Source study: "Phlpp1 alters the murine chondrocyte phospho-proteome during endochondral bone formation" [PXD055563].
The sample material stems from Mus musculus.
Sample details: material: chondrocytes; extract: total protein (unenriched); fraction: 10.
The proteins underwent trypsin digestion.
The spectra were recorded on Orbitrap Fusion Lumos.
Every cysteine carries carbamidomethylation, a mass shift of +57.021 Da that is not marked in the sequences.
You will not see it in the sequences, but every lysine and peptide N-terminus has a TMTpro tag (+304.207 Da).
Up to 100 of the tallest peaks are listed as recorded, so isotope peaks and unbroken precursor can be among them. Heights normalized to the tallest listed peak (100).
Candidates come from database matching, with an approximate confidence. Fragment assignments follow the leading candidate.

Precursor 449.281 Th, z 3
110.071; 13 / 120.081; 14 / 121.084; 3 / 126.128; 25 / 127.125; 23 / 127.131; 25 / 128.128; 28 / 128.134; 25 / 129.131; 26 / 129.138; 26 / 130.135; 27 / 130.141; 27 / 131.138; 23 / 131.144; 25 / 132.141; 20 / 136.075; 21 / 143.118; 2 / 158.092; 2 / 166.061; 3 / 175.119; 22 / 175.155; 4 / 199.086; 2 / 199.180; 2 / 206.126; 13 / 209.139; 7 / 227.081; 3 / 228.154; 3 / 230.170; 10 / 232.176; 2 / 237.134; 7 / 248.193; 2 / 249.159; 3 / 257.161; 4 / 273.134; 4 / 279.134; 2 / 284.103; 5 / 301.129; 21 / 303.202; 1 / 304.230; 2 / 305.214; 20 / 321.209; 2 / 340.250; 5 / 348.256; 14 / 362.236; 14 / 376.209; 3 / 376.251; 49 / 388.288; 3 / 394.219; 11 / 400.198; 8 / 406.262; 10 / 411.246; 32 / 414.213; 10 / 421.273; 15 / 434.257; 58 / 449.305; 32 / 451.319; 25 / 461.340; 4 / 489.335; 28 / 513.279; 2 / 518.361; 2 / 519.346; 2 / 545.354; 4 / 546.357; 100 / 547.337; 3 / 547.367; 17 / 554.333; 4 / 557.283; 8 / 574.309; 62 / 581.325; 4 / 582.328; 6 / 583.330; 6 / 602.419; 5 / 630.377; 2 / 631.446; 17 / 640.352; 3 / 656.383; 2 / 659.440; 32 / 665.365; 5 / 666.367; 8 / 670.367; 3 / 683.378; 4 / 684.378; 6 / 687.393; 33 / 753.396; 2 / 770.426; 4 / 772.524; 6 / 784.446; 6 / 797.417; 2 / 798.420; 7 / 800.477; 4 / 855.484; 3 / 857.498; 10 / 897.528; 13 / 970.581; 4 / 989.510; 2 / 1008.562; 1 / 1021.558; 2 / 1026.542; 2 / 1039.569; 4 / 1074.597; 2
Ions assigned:
immonium H 110.071
reporter ion 126.128
reporter ion 127.125
reporter ion 127.131
reporter ion 128.128
reporter ion 128.134
reporter ion 129.131
reporter ion 129.138
reporter ion 130.135
reporter ion 130.141
reporter ion 131.138
reporter ion 131.144
reporter ion 132.141
immonium Y 136.075
y_1-NH3 158.092
y_1 175.119
y_3^2+ 206.126
internal-HV-CO 209.139
internal-HV 237.134
y_2-NH3 257.161
internal-YH-CO 273.134
internal-YH 301.129
whole tag 305.214
a_1 348.256
b_1 376.251
y_3-NH3 394.219
internal-YHV 400.198
y_3 411.246
internal-LYH 414.213
a_2 461.340
b_2 489.335
internal-LYHV 513.279
a_3 518.361
b_3 546.357
y_4-NH3 557.283
y_4 574.309
a_4 631.446
b_4 659.440
y_5-NH3 670.367
y_5 687.393
b_5 772.524
y_6 800.477
y_7 857.498
y_8 970.581
Call: ALGLLYHVR (confidence 99%)
Modified residues: only the fixed ones; Calculated monoisotopic mass: 1344.8202 Da; Explained intensity: 71%; Bond coverage: 7 of 8; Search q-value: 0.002; Organism: Mus musculus; Termini: one end was not made by the enzyme; Order not shown by the fragments: H7-V8